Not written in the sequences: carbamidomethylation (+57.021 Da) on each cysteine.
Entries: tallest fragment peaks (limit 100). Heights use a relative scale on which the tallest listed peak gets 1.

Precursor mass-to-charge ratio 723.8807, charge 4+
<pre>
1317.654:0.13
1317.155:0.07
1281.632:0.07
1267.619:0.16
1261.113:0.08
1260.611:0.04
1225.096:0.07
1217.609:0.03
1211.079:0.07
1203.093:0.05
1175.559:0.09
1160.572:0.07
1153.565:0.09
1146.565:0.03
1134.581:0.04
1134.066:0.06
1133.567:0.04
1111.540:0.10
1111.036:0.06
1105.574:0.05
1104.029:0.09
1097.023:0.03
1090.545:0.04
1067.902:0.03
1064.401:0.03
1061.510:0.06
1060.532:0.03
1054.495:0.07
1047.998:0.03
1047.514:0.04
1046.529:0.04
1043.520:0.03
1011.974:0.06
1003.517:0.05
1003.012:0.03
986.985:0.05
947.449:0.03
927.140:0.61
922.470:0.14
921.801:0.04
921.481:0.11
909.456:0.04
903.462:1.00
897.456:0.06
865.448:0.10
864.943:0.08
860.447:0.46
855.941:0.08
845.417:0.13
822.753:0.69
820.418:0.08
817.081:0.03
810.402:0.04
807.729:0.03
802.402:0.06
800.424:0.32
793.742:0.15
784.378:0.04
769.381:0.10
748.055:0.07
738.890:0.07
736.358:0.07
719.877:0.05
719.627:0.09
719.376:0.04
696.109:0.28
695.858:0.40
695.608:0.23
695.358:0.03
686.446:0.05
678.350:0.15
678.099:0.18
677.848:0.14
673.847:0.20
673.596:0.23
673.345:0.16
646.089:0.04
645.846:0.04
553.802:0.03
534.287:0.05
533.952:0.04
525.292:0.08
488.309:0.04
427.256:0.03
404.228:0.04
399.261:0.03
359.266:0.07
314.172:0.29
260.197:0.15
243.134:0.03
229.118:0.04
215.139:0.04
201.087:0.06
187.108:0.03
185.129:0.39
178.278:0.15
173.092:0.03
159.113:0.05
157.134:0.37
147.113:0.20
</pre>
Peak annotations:
147.113 → y1
157.134 → a2
173.092 → internal-AE-CO
185.129 → b2
201.087 → internal-AE
215.139 → internal-EI-CO
229.118 → internal-VE
243.134 → internal-EI
260.197 → y2
314.172 → b3
359.266 → y3
399.261 → a4
404.228 → b7(2+)
427.256 → b4
488.309 → y4
525.292 → b9(2+)
553.802 → b10(2+)
677.848 → y23(4+)
678.099 → y23(4+) 13C
678.350 → y23(4+) 13C2
686.446 → y6
695.608 → y24(4+)
695.858 → y24(4+) 13C
696.109 → y24(4+) 13C2
719.376 → p-H2O(4+)
719.627 → p-NH3(4+)
719.877 → p-NH3(4+) 13C
736.358 → b19(3+)
738.890 → y13(2+)
748.055 → y19(3+)
769.381 → b20(3+)
793.742 → y20(3+)
802.402 → b21(3+)
820.418 → y14(2+)
822.753 → y21(3+)
845.417 → b22(3+)
860.447 → y22(3+)
903.462 → y23(3+)
922.470 → y16(2+)
927.140 → y24(3+)
986.985 → y17(2+)
1043.520 → y18(2+)
1104.029 → b19(2+)
1153.565 → b20(2+)
1203.093 → b21(2+)
1267.619 → b22(2+)
1317.155 → b23(2+)
1317.654 → b23(2+) 13C
Putative IDs:
- LAEISHRLEGFYGERFGEDVVEVIK (99%)
Elemental formula: C131H202N34O40
Calculated mass: 2891.4818 Da
Bonds covered: 18 of 24
Order not fixed by the main ion series: G13-D19

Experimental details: The study covers Homo sapiens and Mus musculus. Sample details: genotype: JMJD5 wild type. Enzyme: trypsin. The fragmentation method was HCD, and the measurements were made on Orbitrap Fusion Lumos.